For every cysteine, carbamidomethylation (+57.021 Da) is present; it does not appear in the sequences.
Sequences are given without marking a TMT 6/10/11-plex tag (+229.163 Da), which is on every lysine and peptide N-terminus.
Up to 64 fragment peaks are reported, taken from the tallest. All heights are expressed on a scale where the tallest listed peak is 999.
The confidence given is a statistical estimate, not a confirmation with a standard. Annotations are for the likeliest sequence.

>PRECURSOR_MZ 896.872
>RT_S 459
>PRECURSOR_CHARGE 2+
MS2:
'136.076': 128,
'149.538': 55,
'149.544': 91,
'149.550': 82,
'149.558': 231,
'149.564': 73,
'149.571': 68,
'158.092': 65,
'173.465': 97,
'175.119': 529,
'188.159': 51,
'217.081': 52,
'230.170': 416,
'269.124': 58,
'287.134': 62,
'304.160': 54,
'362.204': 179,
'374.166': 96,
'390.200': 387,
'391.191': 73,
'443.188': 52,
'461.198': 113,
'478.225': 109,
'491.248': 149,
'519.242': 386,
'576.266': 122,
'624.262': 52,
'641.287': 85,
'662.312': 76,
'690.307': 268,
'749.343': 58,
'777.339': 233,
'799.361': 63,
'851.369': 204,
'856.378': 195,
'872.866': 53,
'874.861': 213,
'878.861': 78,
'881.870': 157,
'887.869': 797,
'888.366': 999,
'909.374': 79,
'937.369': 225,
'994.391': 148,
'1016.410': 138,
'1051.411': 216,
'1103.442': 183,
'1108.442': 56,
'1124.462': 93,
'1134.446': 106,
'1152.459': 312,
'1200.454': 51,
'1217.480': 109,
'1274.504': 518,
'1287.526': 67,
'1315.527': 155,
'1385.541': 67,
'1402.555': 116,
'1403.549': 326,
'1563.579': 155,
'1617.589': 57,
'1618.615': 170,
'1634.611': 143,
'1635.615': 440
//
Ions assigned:
| m/z | ion |
|---|---|
| 175.12 | y1+ +R |
| 304.16 | y2+ +E |
| 391.19 | y3+ +S |
| 478.23 | y4+ +S |
| 641.29 | y5+ +Y |
| 799.36 | y7+ +GT |
| 856.38 | y8+ +G |
| 1016.41 | y9+ +C |
| 1103.44 | y10+ +S |
| 1217.48 | y11+ +N |
| 1274.50 | y12+ +G |
| 1403.55 | y13+ +E |
| 390.20 | b1+ +C |
| 519.24 | b2+ +E |
| 576.27 | b3+ +G |
| 690.31 | b4+ +N |
| 777.34 | b5+ +S |
| 937.37 | b6+ +C |
| 994.39 | b7+ +G |
| 1051.41 | b8+ +G |
| 1152.46 | b9+ +T |
| 1315.53 | b10+ +Y |
| 1402.56 | b11+ +S |
| 1618.62 | b13+ +SE |
| 158.09 | y1-NH3+ |
| 287.13 | y2-NH3+ |
| 374.17 | y3-NH3+ |
| 461.20 | y4-NH3+ |
| 624.26 | y5-NH3+ |
| 1200.45 | y11-NH3+ |
| 1134.45 | b9-H2O+ |
| 362.20 | a1+ |
| 491.25 | a2+ |
| 662.31 | a4+ |
| 749.34 | a5+ |
| 909.37 | a6+ |
| 1124.46 | a9+ |
| 1287.53 | a10+ |
| 887.87 | precursor-H2O++ |
| 888.37 | precursor-NH3++ |
| 217.08 | int SE |
| 136.08 | immonium Y |
| 230.17 | cleaved tag |
Peptide matches:
1. CEGNSCGGTYSSER (prob. 99%)
Chemical formula: C66[13C]4H110N21[15N]O29S2
Explained intensity: 78%
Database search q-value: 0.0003
Source protein: Glucanase (CTHT_0031000, G0S477)
Location: 257-270
Protein's organism: Chaetomium thermophilum
Precursor neutral mass: 1791.729 Da
Stretches of unproven order: none

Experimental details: Sampled organism(s): Thermochaetoides thermophila. Conditions of this sample: strain: CGMCC 3.17990; material: mycelium; medium: CCM medium; time: 3 days growth; temperature: 30, 50 and 55 °C mixed in one TMT set; fraction: 13. Digested with trypsin. The fragmentation method was HCD, and the measurements were made on Q Exactive Plus.